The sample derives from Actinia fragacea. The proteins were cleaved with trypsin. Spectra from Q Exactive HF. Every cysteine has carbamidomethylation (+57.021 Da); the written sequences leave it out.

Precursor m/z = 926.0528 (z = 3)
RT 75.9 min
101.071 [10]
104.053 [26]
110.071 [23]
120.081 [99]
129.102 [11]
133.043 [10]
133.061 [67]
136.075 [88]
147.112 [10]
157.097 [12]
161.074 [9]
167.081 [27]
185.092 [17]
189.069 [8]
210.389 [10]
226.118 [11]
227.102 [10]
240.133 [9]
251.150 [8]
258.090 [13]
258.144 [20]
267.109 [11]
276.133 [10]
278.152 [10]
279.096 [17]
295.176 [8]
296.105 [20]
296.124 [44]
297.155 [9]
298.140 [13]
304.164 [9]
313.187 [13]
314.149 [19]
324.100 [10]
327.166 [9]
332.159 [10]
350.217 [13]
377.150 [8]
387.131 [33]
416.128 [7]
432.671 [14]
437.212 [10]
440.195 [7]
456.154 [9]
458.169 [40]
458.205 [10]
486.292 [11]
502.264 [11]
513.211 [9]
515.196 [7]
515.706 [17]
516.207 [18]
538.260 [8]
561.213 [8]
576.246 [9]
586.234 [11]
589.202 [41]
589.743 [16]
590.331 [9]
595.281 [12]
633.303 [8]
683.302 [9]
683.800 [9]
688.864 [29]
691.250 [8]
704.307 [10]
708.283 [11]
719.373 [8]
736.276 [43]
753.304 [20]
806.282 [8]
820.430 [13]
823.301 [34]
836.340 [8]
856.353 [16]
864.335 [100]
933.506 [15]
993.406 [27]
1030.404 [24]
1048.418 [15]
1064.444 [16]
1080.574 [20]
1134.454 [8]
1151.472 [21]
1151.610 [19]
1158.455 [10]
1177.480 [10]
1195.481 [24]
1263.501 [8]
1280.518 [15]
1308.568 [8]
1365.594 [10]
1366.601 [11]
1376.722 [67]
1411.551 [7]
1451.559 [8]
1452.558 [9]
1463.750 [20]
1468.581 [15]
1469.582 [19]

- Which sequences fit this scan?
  {"CPEAMFQPSFLGMESAGIHETCYN": "99%"}

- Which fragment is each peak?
  Imm-Q (101.071), Imm-M (104.053), Imm-H (110.071), Imm-F (120.081), a1 (133.043), y1 (133.061), Imm-Y (136.075), PS-CO internal (157.097), GM-CO internal (161.074), PS-H2O internal (167.081), PS internal (185.092), GM internal (189.069), QP internal (226.118), PE internal (227.102), IH internal (251.150), b2 (258.090), HE internal (267.109), FQ internal (276.133), y2-NH3 (279.096), CY-CO internal (296.105), y2 (296.124), PEA internal (298.140), PSF-H2O internal (314.149), CY internal (324.100), PSF internal (332.159), b3 (387.131), GIHE internal (437.212), y3 (456.154), b4 (458.169), PSFLG internal (502.264), y10++ (576.246), PSFLGM internal (633.303), PEAMFQ internal (704.307), a6 (708.283), b6 (736.276), y6-NH3 (806.282), y6 (823.301), a7 (836.340), y15-NH3++ (856.353), b7 (864.335), y8 (993.406), b9-H2O (1030.404), b9 (1048.418), y9 (1064.444), y10-NH3 (1134.454), y10 (1151.472), b10-H2O (1177.480), b10 (1195.481), y11-NH3 (1263.501), y11 (1280.518), b11 (1308.568), b12 (1365.594), b12 13C (1366.601), y12 (1411.551), y13-NH3 (1451.559), y13-NH3 13C (1452.558), y13 (1468.581), y13 13C (1469.582)

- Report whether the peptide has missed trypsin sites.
  It has none.